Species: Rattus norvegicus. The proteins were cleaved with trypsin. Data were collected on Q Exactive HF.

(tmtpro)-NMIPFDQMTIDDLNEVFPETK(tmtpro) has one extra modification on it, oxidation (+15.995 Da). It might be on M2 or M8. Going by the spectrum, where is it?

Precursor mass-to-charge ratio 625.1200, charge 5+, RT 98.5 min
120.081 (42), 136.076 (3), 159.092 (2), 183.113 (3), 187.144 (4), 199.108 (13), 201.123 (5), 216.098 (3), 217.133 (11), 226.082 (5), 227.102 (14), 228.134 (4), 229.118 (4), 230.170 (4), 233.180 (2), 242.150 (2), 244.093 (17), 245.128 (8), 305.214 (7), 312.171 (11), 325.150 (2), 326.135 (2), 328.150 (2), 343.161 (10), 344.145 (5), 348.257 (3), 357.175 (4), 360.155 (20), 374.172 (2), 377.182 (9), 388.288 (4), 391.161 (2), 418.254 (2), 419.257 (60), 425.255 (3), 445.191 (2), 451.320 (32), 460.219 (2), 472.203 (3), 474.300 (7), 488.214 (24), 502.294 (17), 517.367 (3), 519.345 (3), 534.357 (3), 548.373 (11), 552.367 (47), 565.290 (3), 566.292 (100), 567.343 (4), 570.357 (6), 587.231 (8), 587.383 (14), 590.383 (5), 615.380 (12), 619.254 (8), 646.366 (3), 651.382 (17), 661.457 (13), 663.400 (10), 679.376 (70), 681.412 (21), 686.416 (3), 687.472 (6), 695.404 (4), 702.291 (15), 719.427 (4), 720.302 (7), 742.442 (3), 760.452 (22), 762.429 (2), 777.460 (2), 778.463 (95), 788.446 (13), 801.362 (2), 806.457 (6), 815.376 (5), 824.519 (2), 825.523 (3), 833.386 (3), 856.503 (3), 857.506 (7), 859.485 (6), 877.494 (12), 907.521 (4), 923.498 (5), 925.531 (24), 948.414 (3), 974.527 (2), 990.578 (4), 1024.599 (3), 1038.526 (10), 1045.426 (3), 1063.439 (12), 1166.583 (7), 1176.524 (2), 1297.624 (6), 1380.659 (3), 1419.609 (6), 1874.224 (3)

Fits M2, not M8: b2 at 566.292, b3 at 679.376 and b6 at 1038.526. It is on M2, making the peptide (tmtpro)-NM(ox)IPFDQMTIDDLNEVFPETK(tmtpro).

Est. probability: 0.99
Fragment ions:
120.081,F immonium
199.108,internal PE-28
201.123,internal ID-28
216.098,internal DQ-28
217.133,internal PF-28
227.102,internal PE
228.134,internal LN
229.118,internal ID
244.093,internal DQ
245.128,internal PF
305.214,intact tag
328.150,internal PET
343.161,internal DLN
344.145,internal IDD
357.175,internal LNE
360.155,internal PFD
374.172,internal FPE
391.161,internal FDQ
419.257,b1
445.191,internal TIDD
451.320,y1
472.203,internal DLNE
488.214,internal PFDQ
502.294,b2-64
534.357,y2-18
552.367,y2
566.292,b2
615.380,b3-64
619.254,internal PFDQM
651.382,a3
663.400,y3-18
679.376,b3
681.412,y3
720.302,internal PFDQMT
760.452,y4-18
778.463,y4
907.521,y5-18
923.498,b5
925.531,y5
974.527,b6-64
1024.599,y6
1038.526,b6
1166.583,b7
1297.624,b8
1380.659,b9-18